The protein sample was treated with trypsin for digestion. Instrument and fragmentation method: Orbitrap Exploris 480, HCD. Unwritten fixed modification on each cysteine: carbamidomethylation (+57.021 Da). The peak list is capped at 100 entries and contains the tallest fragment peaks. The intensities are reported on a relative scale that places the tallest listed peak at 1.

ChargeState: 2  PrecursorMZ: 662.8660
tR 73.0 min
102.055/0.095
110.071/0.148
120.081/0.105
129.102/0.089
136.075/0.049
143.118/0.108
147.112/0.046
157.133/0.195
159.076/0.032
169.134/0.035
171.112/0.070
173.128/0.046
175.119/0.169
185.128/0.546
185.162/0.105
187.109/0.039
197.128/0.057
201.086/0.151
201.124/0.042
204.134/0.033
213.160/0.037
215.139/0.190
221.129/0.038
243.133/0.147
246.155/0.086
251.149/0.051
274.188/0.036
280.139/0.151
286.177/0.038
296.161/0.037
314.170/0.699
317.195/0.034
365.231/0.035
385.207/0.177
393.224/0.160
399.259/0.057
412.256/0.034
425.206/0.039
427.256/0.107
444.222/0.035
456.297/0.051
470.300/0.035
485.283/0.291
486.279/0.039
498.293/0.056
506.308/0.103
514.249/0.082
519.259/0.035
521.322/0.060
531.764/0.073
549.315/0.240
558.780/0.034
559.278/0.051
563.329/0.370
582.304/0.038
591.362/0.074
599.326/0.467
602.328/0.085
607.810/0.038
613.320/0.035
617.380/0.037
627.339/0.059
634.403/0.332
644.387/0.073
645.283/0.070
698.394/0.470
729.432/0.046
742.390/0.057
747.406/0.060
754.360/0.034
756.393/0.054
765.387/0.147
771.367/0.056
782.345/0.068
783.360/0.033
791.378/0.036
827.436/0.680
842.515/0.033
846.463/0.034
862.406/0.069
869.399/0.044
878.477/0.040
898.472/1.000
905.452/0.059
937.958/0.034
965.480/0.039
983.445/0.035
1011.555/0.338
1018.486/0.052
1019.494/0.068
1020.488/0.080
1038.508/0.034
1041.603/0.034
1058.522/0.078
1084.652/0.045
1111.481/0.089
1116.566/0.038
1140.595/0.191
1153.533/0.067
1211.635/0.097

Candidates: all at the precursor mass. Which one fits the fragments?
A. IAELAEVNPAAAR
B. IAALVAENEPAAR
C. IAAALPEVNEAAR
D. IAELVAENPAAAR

A
The counts of b and y ions that match are 16 for A, 6 for B, 6 for C and 12 for D.

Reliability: 99%
Peak assignments: {"175.119": "y1 +R", "246.155": "y2 +A", "317.195": "y3 +A", "485.283": "y5 +PA", "599.326": "y6 +N", "698.394": "y7 +V", "827.436": "y8 +E", "898.472": "y9 +A", "1011.555": "y10 +L", "1140.595": "y11 +E", "1211.635": "y12 +A", "185.128": "b2 +IA", "314.170": "b3 +E", "427.256": "b4 +L", "498.293": "b5 +A", "627.339": "b6 +E", "582.304": "y6-17", "296.161": "b3-18", "157.133": "a2", "286.177": "a3", "399.259": "a4", "470.300": "a5", "201.086": "int(AE)", "215.139": "int(EL-28)", "243.133": "int(EL)", "385.207": "int(AELA)", "102.055": "Imm-E"}
Another precursor seems to contribute: AVDCLYGLQER/2 at m/z 662.32, with b2 171.112, y5 602.328, y6 765.387, y7 878.477, y8 1038.508, y9 1153.533